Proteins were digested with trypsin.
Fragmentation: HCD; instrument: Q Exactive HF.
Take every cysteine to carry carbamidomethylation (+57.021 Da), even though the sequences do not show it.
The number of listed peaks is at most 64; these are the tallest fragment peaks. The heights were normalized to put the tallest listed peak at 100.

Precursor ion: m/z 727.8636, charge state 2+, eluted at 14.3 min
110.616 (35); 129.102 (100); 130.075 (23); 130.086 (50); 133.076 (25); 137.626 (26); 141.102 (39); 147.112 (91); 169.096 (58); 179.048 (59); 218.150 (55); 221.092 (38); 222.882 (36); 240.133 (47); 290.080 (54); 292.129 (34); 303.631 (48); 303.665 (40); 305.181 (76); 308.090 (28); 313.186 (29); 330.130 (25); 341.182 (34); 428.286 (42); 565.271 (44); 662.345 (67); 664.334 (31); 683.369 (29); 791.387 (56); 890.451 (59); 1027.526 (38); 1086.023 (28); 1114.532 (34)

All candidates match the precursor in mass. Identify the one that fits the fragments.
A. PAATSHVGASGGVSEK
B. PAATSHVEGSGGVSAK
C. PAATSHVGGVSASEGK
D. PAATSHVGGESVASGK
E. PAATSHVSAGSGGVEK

Selected: B, PAATSHVEGSGGVSAK.

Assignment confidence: 0.99
Ions assigned: y1-H2O at 129.102; y1-NH3 at 130.086; a2 at 141.102; y1 at 147.112; b2 at 169.096; y2 at 218.150; b3 at 240.133; y3 at 305.181; a4 at 313.186; b4 at 341.182; b6 at 565.271; y8 at 662.345; b7 at 664.334; y9 at 791.387; y10 at 890.451; y11 at 1027.526; y12 at 1114.532